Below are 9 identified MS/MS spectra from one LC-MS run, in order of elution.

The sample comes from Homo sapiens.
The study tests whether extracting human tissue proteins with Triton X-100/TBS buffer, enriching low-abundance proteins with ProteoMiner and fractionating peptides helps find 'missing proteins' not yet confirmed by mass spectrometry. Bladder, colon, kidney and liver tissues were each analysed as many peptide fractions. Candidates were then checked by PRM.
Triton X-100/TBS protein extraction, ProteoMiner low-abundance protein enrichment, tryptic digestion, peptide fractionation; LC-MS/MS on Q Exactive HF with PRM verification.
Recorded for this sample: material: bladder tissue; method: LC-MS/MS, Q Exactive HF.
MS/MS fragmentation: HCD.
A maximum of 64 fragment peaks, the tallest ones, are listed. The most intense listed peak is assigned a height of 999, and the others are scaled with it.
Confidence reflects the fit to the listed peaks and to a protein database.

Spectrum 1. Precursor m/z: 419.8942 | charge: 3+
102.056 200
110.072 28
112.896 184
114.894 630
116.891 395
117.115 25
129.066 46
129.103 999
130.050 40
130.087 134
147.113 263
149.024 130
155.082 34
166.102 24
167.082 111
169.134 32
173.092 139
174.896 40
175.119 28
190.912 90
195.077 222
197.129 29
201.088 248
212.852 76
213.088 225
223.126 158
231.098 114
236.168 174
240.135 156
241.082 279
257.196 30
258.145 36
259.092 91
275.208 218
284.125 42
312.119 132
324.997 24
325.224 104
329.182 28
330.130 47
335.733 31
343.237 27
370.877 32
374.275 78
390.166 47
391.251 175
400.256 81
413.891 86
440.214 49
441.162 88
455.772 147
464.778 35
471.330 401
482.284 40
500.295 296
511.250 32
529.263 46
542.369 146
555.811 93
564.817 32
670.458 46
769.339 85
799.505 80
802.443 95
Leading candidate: EEAEEKAPVKK, firm, 99%
Mods: none; Molecular formula: C54H92N14O20
Annotation: y1-18 = 129.103, y4 = 471.330, y9(2+) = 500.295, b2-18 = 241.082, y1 = 147.113, internal EA = 201.088, y2 = 275.208, a1 = 102.056, y7-18(2+) = 391.251, y4(2+) = 236.168, internal EK-18 = 240.135, y8-18(2+) = 455.772, y5 = 542.369, internal EA-28 = 173.092, y1-17 = 130.087, b3-18 = 312.119, a2 = 231.098, internal PVK = 325.224, y10-18(2+) = 555.811, b2 = 259.092, b4-18 = 441.162, prec-18(3+) = 413.891, b7-18 = 769.339, y7(2+) = 400.256, y7 = 799.505, y3 = 374.275, b3 = 330.130, y6 = 670.458, internal EK = 258.145, y8(2+) = 464.778, internal PV-28 = 169.134, y10(2+) = 564.817, y6(2+) = 335.733, y2-18 = 257.196, internal PV = 197.129, internal EKA = 329.182

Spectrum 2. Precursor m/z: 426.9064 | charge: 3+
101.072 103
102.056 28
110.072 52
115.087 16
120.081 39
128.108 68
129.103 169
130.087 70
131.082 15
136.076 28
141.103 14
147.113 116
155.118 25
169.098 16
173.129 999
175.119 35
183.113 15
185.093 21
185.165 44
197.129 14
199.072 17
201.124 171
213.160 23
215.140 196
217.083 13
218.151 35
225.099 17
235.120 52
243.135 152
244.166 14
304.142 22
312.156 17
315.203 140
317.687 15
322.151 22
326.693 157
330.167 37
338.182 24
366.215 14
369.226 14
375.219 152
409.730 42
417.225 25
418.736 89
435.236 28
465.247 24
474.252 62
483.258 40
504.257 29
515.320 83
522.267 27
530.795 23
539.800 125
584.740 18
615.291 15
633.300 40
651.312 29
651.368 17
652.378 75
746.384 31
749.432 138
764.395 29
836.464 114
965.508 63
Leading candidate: TVLESPHSLPAK, firm, 99%
Mods: none; Molecular formula: C57H95N15O18
Annotation: a2 = 173.129, internal LE-28 = 215.140, b2 = 201.124, y1-18 = 129.103, y6(2+) = 326.693, y7(2+) = 375.219, internal LE = 243.135, y3 = 315.203, y7 = 749.432, y10(2+) = 539.800, y1 = 147.113, y8 = 836.464, y8(2+) = 418.736, y5 = 515.320, y6 = 652.378, y1-17 = 130.087, y9 = 965.508, y9-18(2+) = 474.252, internal PH = 235.120, H immonium = 110.072, internal VL-28 = 185.165, y8-18(2+) = 409.730, y9(2+) = 483.258, internal LES = 330.167, y2 = 218.151, b7-18 = 746.384, b7 = 764.395, internal PHSL = 435.236, E immonium = 102.056, internal HSL = 338.182, internal VL = 213.160, y10-18(2+) = 530.795, internal SPH-18 = 304.142, internal SPH = 322.151, internal SP = 185.093, internal ES-18 = 199.072, internal LES-18 = 312.156, internal HS = 225.099, internal PA = 169.098, b2-18 = 183.113, y6-18(2+) = 317.687, internal PA-28 = 141.103, y7-18(2+) = 366.215, internal ES = 217.083

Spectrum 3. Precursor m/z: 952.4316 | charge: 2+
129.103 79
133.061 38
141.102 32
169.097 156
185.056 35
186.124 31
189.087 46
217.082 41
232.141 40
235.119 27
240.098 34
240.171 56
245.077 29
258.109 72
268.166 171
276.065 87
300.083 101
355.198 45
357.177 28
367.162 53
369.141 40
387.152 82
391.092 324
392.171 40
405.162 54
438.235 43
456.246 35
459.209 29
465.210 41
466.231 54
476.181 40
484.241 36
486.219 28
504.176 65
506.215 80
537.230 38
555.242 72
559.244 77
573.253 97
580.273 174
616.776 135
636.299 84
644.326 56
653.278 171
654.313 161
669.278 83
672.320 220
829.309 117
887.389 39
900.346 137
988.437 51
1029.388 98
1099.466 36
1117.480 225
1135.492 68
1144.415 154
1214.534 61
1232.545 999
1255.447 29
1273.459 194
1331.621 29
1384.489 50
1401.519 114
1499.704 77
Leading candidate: STSEPAVPPEEAEPHTEP, good, 90%
Mods: none; Molecular formula: C81H122N20O33
Annotation: y11 = 1232.545, y10-18 = 1117.480, b7 = 672.320, y5 = 580.273, internal PPEEAE = 653.278, internal PAV = 268.166, b7-18 = 654.313, internal PA = 169.097, y11(2+) = 616.776, b6 = 573.253, b4-18 = 387.152, y10-18(2+) = 559.244, y14 = 1499.704, b3-18 = 258.109, b6-18 = 555.242, y10 = 1135.492, y11-18 = 1214.534, a7 = 644.326, b4 = 405.162, b2 = 189.087, y4-18 = 465.210, internal SE = 217.082, internal PA-28 = 141.102, y12 = 1331.621, internal PH = 235.119

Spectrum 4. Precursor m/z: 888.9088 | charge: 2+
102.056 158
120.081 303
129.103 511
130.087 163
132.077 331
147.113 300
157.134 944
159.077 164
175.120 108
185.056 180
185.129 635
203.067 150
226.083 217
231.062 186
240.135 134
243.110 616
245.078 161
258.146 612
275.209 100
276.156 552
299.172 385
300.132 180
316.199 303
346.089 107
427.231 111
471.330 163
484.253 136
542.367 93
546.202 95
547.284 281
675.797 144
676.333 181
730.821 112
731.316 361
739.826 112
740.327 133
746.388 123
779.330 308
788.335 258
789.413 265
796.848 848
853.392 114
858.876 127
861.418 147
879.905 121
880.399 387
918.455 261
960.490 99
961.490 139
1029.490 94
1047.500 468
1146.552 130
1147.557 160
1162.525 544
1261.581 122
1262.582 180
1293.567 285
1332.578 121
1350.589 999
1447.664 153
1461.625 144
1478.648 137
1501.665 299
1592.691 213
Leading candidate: AINQGMDEELERDEK, firm, 99%
Mods: none; Molecular formula: C71H117N21O30S
Annotation: y11 = 1350.589, a2 = 157.134, y13(2+) = 796.848, b2 = 185.129, internal NQ = 243.110, y2-18 = 258.146, y2 = 276.156, y9 = 1162.525, y1-18 = 129.103, y8 = 1047.500, prec-17(2+) = 880.399, b3 = 299.172, y12-17(2+) = 731.316, y1 = 147.113, b13 = 1501.665, y10 = 1293.567, y4 = 547.284, y6 = 789.413, y7 = 918.455, y13-17(2+) = 788.335, y13 = 1592.691, y5 = 676.333, internal NQG = 300.132, y1-17 = 130.087, internal DE = 245.078, E immonium = 102.056, y11(2+) = 675.797, y12-17 = 1461.625, y12 = 1478.648, b5 = 484.253, y12(2+) 13C = 740.327, y11-18 = 1332.578, prec-18(2+) = 879.905, y14(2+) = 853.392, y12(2+) = 739.826, y12-18(2+) = 730.821, b4 = 427.231, y8-18 = 1029.490

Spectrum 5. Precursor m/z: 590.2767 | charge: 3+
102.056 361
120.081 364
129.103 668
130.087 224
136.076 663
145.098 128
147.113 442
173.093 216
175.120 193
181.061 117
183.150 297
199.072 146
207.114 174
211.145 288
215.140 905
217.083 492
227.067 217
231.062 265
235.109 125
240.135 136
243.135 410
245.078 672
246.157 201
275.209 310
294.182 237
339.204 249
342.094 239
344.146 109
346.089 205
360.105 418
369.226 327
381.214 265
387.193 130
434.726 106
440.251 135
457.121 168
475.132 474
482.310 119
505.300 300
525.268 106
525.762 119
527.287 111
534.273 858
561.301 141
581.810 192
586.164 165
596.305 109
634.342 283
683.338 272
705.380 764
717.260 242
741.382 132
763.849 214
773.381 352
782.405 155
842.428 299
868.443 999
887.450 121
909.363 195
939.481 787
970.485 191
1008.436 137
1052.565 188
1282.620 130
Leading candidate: LEDEDDLAYAETEKK, firm, 99%
Mods: none; Molecular formula: C75H117N17O32
Annotation: y7 = 868.443, a2 = 215.140, y8 = 939.481, y6 = 705.380, y1-18 = 129.103, Y immonium = 136.076, internal DEDD = 475.132, y1 = 147.113, internal DED = 360.105, b2 = 243.135, E immonium = 102.056, y2 = 275.209, y4 = 505.300, y5 = 634.342, b6 = 717.260, internal DED-18 = 342.094, y1-17 = 130.087, y13(2+) = 763.849, y9 = 1052.565, y11 = 1282.620, internal DDL = 344.146, y7(2+) = 434.726

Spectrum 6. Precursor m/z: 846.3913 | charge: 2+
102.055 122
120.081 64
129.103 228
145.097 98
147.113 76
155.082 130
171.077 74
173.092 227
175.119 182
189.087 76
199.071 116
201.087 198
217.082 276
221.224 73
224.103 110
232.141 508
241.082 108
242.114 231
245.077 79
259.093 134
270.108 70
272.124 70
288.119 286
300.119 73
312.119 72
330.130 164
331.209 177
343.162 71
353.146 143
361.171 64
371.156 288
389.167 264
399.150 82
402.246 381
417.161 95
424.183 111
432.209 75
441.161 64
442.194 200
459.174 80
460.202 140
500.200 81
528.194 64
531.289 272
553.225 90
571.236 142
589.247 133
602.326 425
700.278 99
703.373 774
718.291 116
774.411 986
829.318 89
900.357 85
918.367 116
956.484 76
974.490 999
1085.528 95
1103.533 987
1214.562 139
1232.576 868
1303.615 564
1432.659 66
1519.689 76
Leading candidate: ATSEAEEEAATAEAVGR, firm, 99%
Mods: none; Molecular formula: C67H110N20O31
Annotation: y10 = 974.490, y11 = 1103.533, y8 = 774.411, y12 = 1232.576, y7 = 703.373, y13 = 1303.615, y2 = 232.141, y6 = 602.326, y4 = 402.246, b4-18 = 371.156, internal SEA = 288.119, internal SE = 217.082, y5 = 531.289, b4 = 389.167, b3-18 = 242.114, b2 = 173.092, b5-18 = 442.194, internal EA = 201.087, y1 = 175.119, y3 = 331.209, internal EAE = 330.130, b6-18 = 571.236, b5 = 460.202, y12-18 = 1214.562, internal EE = 259.093, b6 = 589.247, b2-18 = 155.082, E immonium = 102.055, b9 = 918.367, internal SE-18 = 199.071, b7 = 718.291, internal EE-18 = 241.082, b7-18 = 700.278, a2 = 145.097, internal SEAE = 417.161, y11-18 = 1085.528, b8-18 = 829.318, b9-18 = 900.357, internal EAEE = 459.174, internal TS = 189.087, y15 = 1519.689, y10-18 = 956.484, a5 = 432.209, internal TS-18 = 171.077, internal EAE-18 = 312.119, internal EAA = 272.124, internal SEA-18 = 270.108, y14 = 1432.659, a4 = 361.171

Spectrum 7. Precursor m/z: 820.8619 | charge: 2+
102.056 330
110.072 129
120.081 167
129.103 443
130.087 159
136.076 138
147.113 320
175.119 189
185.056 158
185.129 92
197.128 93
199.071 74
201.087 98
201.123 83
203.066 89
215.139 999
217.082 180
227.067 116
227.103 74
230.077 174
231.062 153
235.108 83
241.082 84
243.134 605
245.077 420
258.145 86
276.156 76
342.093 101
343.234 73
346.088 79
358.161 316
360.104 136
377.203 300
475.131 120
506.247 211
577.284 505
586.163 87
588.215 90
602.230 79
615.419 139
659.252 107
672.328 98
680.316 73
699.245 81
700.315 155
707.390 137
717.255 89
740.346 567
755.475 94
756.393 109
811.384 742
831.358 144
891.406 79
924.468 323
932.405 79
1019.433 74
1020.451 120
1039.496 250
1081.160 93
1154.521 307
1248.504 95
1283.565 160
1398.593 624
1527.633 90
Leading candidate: LEDEDDLAYAETEK, firm, 99%
Mods: none; Molecular formula: C69H105N15O31
Annotation: a2 = 215.139, y7 = 811.384, y12 = 1398.593, b2 = 243.134, y6 = 740.346, y5 = 577.284, y1-18 = 129.103, internal ED = 245.077, E immonium = 102.056, y8 = 924.468, y1 = 147.113, b3 = 358.161, y10 = 1154.521, y3 = 377.203, y9 = 1039.496, y4 = 506.247, internal ED-28 = 217.082, y11 = 1283.565, y1-17 = 130.087, internal DD = 231.062, Y immonium = 136.076, internal DED = 360.104, internal DEDD = 475.131, internal ED-18 = 227.067, internal DED-18 = 342.093, internal AE = 201.087, internal LA = 185.129, y13 = 1527.633, internal DD-28 = 203.066, b6 = 717.255, y2-18 = 258.145, internal AY = 235.108, b6-18 = 699.245, b5 = 602.230, y2 = 276.156

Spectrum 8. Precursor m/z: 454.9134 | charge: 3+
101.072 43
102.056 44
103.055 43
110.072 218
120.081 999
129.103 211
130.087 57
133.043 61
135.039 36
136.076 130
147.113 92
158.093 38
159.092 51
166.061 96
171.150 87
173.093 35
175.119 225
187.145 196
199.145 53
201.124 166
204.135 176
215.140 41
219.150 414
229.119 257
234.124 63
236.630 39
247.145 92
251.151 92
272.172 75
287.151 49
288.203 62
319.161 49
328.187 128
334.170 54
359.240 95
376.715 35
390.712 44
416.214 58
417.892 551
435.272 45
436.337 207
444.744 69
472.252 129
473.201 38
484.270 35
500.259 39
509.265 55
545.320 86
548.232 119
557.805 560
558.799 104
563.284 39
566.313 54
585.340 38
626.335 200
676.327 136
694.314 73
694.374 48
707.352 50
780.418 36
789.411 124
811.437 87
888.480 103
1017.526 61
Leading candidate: FVVEVIKNDDGK, firm, 99%
Mods: none; Molecular formula: C61H99N15O20
Annotation: F immonium = 120.081, a2 = 219.150, y1-18 = 129.103, y2 = 204.135, y6 = 676.327, internal VVE = 328.187, y7 = 789.411, y5 = 548.232, y10(2+) = 558.799, y8 = 888.480, y1 = 147.113, b2 = 247.145, y8(2+) = 444.744, y9 = 1017.526, y1-17 = 130.087, y9(2+) = 509.265, y3 = 319.161, E immonium = 102.056, y9-18(2+) = 500.259, internal KNDD = 473.201

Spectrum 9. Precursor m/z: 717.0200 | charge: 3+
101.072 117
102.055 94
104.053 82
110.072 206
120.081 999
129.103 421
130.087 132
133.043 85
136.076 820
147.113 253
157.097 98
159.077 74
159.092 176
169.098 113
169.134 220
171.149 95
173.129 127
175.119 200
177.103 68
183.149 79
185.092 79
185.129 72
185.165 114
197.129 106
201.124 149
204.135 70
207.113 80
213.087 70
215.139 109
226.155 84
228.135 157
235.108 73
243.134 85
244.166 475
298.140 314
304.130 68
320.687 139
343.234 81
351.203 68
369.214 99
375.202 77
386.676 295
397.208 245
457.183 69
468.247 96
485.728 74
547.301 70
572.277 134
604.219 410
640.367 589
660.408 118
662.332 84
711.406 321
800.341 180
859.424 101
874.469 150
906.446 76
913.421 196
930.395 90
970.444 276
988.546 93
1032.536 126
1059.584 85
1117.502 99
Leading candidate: DGHFM[Oxidation]PVLGFGTYAPAEVPK, firm, 99%
Mods: oxidation on M5; Molecular formula: C100H145N23O28S
Annotation: F immonium = 120.081, Y immonium = 136.076, y6 = 640.367, y2 = 244.166, y1-18 = 129.103, b5 = 604.219, y7 = 711.406, internal PAE = 298.140, b9 = 970.444, y1 = 147.113, internal PAEV = 397.208, internal PV-28 = 169.134, H immonium = 110.072, b8 = 913.421, b7 = 800.341, y8 = 874.469, y6(2+) = 320.687, y1-17 = 130.087, y10 = 1032.536, internal AP = 169.098, internal PV = 197.129, E immonium = 102.055, y2-18 = 226.155, M immonium = 104.053, y3 = 343.234, internal YA-28 = 207.113, internal LGFG = 375.202, b9-64 = 906.446, internal GT = 159.077, b9(2+) = 485.728, internal YA = 235.108, b4 = 457.183